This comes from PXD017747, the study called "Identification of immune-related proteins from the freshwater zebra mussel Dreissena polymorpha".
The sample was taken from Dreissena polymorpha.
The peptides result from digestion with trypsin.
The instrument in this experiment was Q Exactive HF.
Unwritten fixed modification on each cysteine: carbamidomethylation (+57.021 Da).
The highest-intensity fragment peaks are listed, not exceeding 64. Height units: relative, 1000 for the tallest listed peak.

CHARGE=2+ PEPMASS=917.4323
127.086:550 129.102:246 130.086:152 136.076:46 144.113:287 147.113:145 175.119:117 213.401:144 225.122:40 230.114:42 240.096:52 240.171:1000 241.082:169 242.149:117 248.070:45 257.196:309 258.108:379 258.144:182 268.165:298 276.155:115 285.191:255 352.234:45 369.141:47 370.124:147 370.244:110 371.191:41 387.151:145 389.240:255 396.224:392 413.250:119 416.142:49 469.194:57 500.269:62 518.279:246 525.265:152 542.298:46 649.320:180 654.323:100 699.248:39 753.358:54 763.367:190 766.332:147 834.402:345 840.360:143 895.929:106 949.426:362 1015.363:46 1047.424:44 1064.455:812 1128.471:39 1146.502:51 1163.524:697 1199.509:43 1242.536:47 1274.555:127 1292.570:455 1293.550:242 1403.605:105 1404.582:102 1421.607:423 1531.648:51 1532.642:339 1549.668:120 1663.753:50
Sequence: K(carb)LQEEVDDANMELEK
ID confidence: good
Mass error: +2.1 ppm
Intensity explained: 72%
Protein: Myosin motor domain-containing protein (DPMN_026642, A0A9D4RDQ0)
Location: 1317-1331
Residues the ladder does not order: K1-L2
Assigned peaks:
127.086:550(none) 129.102:246(y1-H2O) 130.086:152(y1-NH3) 136.076:46(none) 144.113:287(a1) 147.113:145(y1) 175.119:117(none) 213.401:144(none) 225.122:40(none) 230.114:42(int(QE-CO)) 240.096:52(int(QE-H2O)) 240.171:1000(none) 241.082:169(none) 242.149:117(int(LQ)) 248.070:45(none) 257.196:309(a2) 258.108:379(int(QE)) 258.144:182(y2-H2O) 268.165:298(b2-NH3) 276.155:115(y2) 285.191:255(b2) 352.234:45(none) 369.141:47(int(QEE-H2O)) 370.124:147(none) 370.244:110(none) 371.191:41(int(LQE)) 387.151:145(int(QEE)) 389.240:255(y3) 396.224:392(b3-NH3) 413.250:119(b3) 416.142:49(int(DDAN)) 469.194:57(none) 500.269:62(y4-H2O) 518.279:246(y4) 525.265:152(b4-NH3) 542.298:46(b4) 649.320:180(y5) 654.323:100(none) 699.248:39(none) 753.358:54(none) 763.367:190(y6) 766.332:147(y13-H2O(2+)) 834.402:345(y7) 840.360:143(none) 895.929:106(none) 949.426:362(y8) 1015.363:46(none) 1047.424:44(y9-NH3) 1064.455:812(y9) 1128.471:39(none) 1146.502:51(y10-NH3) 1163.524:697(y10) 1199.509:43(none) 1242.536:47(none) 1274.555:127(y11-H2O) 1292.570:455(y11) 1293.550:242(none) 1403.605:105(y12-H2O) 1404.582:102(y12-NH3) 1421.607:423(y12) 1531.648:51(y13-H2O) 1532.642:339(y13-NH3) 1549.668:120(y13) 1663.753:50(none)